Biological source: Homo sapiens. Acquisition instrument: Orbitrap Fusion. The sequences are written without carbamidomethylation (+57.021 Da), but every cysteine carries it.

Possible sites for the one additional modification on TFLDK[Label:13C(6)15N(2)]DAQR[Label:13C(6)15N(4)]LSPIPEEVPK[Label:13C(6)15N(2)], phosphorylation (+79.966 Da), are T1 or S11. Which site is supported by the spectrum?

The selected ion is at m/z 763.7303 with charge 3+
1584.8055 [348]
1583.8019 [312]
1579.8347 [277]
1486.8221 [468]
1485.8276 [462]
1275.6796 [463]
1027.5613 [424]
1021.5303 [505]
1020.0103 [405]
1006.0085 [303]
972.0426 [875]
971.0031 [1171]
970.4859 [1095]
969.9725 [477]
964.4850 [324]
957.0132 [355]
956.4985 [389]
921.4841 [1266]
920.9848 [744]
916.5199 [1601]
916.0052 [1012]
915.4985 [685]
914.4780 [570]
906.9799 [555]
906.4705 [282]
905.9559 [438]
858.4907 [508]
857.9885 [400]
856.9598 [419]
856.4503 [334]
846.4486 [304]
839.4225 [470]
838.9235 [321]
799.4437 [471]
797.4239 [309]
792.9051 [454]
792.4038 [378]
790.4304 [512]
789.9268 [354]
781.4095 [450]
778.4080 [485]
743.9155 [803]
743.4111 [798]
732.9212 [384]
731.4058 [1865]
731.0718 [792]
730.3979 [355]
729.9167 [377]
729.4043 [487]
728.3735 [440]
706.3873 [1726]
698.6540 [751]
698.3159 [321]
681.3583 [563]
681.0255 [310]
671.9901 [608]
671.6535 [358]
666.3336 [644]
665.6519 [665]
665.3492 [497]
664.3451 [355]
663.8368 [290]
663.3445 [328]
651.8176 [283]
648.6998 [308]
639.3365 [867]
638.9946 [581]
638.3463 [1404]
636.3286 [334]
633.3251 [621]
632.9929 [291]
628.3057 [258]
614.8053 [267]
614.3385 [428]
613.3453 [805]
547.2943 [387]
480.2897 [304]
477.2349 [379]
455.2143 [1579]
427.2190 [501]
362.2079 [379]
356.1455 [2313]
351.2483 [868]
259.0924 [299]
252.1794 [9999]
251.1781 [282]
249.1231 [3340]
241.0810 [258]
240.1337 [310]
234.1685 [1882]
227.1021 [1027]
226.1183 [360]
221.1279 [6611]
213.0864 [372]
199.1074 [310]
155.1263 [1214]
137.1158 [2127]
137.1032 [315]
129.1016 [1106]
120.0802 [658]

The site is S11, that is, TFLDK[Label:13C(6)15N(2)]DAQR[Label:13C(6)15N(4)]LS[Phospho]PIPEEVPK[Label:13C(6)15N(2)]. Supporting ion data: b2 at 249.1231, b5 at 613.3453 and y15++ at 906.9799. Fit: S11, not T1.

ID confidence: 99%
Peak assignments:
| m/z | ion |
|---|---|
| 120.0802 | immonium F |
| 137.1158 | y1-H2O |
| 155.1263 | y1 |
| 199.1074 | int PE-CO |
| 221.1279 | a2 |
| 227.1021 | int PE |
| 234.1685 | y2-H2O |
| 241.0810 | int EE-H2O |
| 249.1231 | b2 |
| 252.1794 | y2 |
| 259.0924 | int EE |
| 351.2483 | y3 |
| 356.1455 | int PEE |
| 362.2079 | b3 |
| 455.2143 | int PEEV |
| 477.2349 | b4 |
| 480.2897 | y4 |
| 547.2943 | b9++ |
| 613.3453 | b5 |
| 614.3385 | b5 M+1 |
| 638.3463 | b11-H3PO4++ |
| 665.3492 | int PIPEEV |
| 681.0255 | y17+++ |
| 681.3583 | y17+++ M+1 |
| 706.3873 | y6 |
| 728.3735 | b6 |
| 731.0718 | p-H3PO4+++ |
| 731.4058 | p-H3PO4+++ M+1 |
| 743.4111 | b13-H3PO4++ |
| 743.9155 | b13-H3PO4++ M+1 |
| 781.4095 | y13++ |
| 789.9268 | y14-H3PO4++ |
| 790.4304 | y14-H3PO4++ M+1 |
| 792.4038 | b13++ |
| 792.9051 | b13++ M+1 |
| 838.9235 | y14++ |
| 839.4225 | y14++ M+1 |
| 856.4503 | b15-H3PO4++ |
| 856.9598 | b15-H3PO4++ M+1 |
| 857.9885 | y15-H3PO4++ |
| 858.4907 | y15-H3PO4++ M+1 |
| 906.9799 | y15++ |
| 915.4985 | y16-H3PO4++ |
| 916.0052 | y16-H3PO4++ M+1 |
| 916.5199 | y8 |
| 920.9848 | b16-H3PO4++ |
| 921.4841 | b16-H3PO4++ M+1 |
| 964.4850 | y16++ |
| 969.9725 | b16++ |
| 970.4859 | b16++ M+1 |
| 971.0031 | b16++ M+2 |
| 972.0426 | y17-H3PO4++ |
| 1275.6796 | b11-H3PO4 |
| 1485.8276 | b13-H3PO4 |
| 1486.8221 | b13-H3PO4 M+1 |
| 1583.8019 | b13 |
| 1584.8055 | b13 M+1 |